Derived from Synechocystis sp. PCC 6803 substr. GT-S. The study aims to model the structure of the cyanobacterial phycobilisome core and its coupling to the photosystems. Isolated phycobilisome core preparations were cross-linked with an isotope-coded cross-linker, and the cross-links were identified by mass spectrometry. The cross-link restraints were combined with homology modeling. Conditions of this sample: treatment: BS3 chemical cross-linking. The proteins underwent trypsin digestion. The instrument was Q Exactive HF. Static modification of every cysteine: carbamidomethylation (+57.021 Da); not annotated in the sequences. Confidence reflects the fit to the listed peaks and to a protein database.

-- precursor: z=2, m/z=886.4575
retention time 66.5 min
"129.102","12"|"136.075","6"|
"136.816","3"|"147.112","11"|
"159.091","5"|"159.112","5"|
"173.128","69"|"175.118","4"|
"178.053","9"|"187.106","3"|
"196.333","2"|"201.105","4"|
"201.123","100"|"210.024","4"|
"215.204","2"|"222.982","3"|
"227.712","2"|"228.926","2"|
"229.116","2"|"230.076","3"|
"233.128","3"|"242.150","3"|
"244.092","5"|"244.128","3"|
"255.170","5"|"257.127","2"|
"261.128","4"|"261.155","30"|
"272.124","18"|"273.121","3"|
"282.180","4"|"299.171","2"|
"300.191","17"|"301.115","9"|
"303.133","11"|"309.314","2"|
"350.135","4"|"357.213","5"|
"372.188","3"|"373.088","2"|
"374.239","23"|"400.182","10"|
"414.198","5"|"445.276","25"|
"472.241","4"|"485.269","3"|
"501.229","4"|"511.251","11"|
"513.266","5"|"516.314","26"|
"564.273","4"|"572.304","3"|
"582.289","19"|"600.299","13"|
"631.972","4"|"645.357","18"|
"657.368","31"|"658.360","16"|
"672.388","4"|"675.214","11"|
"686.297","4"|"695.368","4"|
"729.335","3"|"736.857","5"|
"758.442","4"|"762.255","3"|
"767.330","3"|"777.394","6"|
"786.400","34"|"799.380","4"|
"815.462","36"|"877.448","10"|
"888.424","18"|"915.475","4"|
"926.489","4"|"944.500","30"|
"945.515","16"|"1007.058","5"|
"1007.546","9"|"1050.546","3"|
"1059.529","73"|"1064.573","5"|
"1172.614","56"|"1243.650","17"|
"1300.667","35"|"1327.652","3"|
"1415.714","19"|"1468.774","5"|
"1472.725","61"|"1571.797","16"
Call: SIVGDGALDEGLEAALNK - 0.99
Modifications: none | Precursor error: +0.3 ppm | Bonds covered: 16 of 17 | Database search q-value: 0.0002 | Source protein: Uncharacterized protein slr1128 (slr1128, P72655)
Fragment ions: 129.102 (y1-H2O); 147.112 (y1); 173.128 (a2); 201.123 (b2); 230.076 (internal-GDG); 242.150 (internal-GAL); 244.092 (internal-DGA); 244.128 (y2-NH3); 261.155 (y2); 272.124 (internal-VGD); 282.180 (b3-H2O); 299.171 (internal-ALN); 300.191 (b3); 301.115 (internal-GDGA); 357.213 (b4); 374.239 (y3); 445.276 (y4); 472.241 (b5); 511.251 (b6-H2O); 516.314 (y5); 572.304 (a7); 582.289 (b7-H2O); 600.299 (b7); 645.357 (y6); 695.368 (b8-H2O); 736.857 (y15^2+); 758.442 (y7); 777.394 (y16-H2O^2+); 786.400 (y16^2+); 815.462 (y8); 877.448 (prec-H2O^2+); 926.489 (y9-H2O); 944.500 (y9); 1059.529 (y10); 1172.614 (y11); 1243.650 (y12); 1300.667 (y13); 1327.652 (b14); 1415.714 (y14); 1472.725 (y15); 1571.797 (y16)